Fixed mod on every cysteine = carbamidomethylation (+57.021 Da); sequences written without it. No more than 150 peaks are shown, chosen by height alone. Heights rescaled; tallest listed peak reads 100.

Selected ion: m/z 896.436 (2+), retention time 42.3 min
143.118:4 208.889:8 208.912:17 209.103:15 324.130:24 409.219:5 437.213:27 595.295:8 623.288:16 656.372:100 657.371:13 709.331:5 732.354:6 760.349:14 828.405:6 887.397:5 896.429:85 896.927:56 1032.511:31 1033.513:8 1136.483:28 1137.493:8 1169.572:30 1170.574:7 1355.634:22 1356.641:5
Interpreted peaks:
209.103: b2
324.130: b3
409.219: a4
437.213: b4
595.295: a5
623.288: b5
656.372: y6
657.371: y6 isotope
732.354: a6
760.349: b6
828.405: y8
896.429: prec 2+
896.927: prec 2+ isotope
1032.511: y10
1033.513: y10 isotope
1136.483: b10
1137.493: b10 isotope
1169.572: y11
1170.574: y11 isotope
1355.634: y12
1356.641: y12 isotope
Best match: HADIWHGFGDPEVVGR 90%
Modified residues: none; Formula: C81H114N24O23; Share of listed intensity explained: 93%; Protein match: Luciferase-like domain-containing protein (RAM_11815, A0A9R0NUG8); Protein positions: 174-189; Measured neutral mass: 1790.857 Da

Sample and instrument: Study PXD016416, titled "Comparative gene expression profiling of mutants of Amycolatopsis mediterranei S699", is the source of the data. Species sampled: Amycolatopsis mediterranei S699. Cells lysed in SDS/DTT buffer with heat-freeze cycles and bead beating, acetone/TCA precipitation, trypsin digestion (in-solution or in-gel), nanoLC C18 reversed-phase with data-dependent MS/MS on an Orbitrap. Experimental condition: material: cells. The digestion used trypsin. Spectrometer: Q Exactive.